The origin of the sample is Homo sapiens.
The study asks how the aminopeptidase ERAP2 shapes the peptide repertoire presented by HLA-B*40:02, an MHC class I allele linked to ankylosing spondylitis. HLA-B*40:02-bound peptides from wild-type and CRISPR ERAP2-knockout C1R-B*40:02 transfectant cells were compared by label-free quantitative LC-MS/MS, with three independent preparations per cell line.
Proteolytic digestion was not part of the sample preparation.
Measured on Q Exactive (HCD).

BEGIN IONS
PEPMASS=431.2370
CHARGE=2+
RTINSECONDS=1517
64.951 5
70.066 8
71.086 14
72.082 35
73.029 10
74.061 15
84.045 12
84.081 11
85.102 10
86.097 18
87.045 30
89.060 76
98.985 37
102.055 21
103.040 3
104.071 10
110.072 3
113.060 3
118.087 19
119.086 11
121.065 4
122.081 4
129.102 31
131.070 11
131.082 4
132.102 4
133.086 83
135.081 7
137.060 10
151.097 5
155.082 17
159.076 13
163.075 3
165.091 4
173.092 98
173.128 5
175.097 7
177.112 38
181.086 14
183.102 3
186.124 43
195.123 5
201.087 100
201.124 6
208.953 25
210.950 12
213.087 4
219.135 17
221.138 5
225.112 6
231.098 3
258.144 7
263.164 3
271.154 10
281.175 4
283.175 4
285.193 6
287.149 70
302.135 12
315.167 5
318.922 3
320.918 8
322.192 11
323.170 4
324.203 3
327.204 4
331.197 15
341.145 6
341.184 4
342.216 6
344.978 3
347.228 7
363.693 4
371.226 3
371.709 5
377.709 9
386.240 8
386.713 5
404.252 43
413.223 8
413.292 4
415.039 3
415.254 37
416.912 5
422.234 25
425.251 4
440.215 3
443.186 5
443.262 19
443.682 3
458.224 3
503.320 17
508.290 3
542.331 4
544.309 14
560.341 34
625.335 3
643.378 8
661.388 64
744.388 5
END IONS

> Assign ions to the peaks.
118.09 → y1+
219.14 → y2+
347.23 → y3+
404.25 → y4+
503.32 → y5+
560.34 → y6+
661.39 → y7+
331.20 → y7++
201.09 → b2+
302.14 → b3+
458.22 → b5+
744.39 → b8+
201.12 → y2-H2O+
386.24 → y4-H2O+
542.33 → y6-H2O+
643.38 → y7-H2O+
322.19 → y7-H2O++
386.71 → y8-H2O++
341.15 → b4-H2O+
440.22 → b5-H2O+
625.34 → b7-H2O+
363.69 → b8-H2O++
173.09 → a2+
422.23 → prec-H2O++
258.14 → int TGV
285.19 → int VGK
315.17 → int TGVG
342.22 → int GVGK
72.08 → Imm-V
74.06 → Imm-T
84.05 → Imm-E-H2O
84.08 → Imm-K-NH3
102.06 → Imm-E

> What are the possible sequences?
AETGVGKTV [0.99]

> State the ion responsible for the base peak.
The ion observed at m/z 201.087 is b2+. It represents the first 2 residues (AE), charge 1+.